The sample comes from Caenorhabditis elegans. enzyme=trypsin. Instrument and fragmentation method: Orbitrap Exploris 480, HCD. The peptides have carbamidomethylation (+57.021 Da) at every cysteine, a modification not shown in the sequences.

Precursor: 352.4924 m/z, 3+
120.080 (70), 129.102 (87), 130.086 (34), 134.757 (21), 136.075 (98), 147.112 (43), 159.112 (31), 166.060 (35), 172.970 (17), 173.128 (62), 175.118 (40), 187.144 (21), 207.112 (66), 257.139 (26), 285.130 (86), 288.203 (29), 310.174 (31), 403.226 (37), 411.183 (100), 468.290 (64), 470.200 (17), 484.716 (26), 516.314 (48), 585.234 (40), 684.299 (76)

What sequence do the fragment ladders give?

Since the precursor at m/z 352.4924 has charge 3+, its neutral mass is 1054.455 Da.

y ions in order from the C-terminus, measured from water plus a proton (19.018):
y1 147.112: +128.094 = K
y2 310.174: +163.062 = Y
y3 470.200: +160.026 = C(+57.02)
y4 585.234: +115.034 = D
y5 684.299: +99.065 = V
Whole peptide (MH+) minus the last y ion: 371.16 = an unread stretch

Putting the steps together: [371.16]VDCYK. This is not a full sequence.

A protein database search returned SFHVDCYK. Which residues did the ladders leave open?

The gap of 371.16 is SFH, calculated 371.159.
Whole peptide: calculated 1054.454 Da, measured 1054.455.

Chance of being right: 0.99
Labelled peaks:
Imm-F 120.08
y1-H2O 129.10
y1-NH3 130.09
Imm-Y 136.08
y1 147.11
a2 207.11
y2 310.17
y6²⁺ 411.18
y3 470.20
y7²⁺ 484.72
y4 585.23
y5 684.30